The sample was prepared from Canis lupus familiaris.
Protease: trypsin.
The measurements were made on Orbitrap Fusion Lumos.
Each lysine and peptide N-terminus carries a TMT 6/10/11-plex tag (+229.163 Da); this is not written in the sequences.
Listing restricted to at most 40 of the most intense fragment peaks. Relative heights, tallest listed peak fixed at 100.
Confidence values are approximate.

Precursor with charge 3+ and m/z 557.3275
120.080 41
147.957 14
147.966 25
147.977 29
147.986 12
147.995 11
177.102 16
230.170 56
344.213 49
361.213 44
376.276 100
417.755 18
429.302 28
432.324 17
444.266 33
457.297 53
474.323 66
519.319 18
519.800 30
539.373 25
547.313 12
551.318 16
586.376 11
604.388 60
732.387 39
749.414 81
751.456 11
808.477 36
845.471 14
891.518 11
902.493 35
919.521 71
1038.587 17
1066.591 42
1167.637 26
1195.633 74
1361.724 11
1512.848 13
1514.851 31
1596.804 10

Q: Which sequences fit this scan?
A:
1) RFSELGFEVK	0.99

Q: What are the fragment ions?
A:
- 120.080: Imm-F
- 230.170: cleaved tag
- 376.276: y1
- 586.376: y3-H2O
- 604.388: y3
- 732.387: b4-NH3
- 749.414: b4
- 751.456: y4
- 808.477: y5
- 845.471: b5-NH3
- 902.493: b6-NH3
- 919.521: b6
- 1066.591: b7
- 1167.637: a8
- 1195.633: b8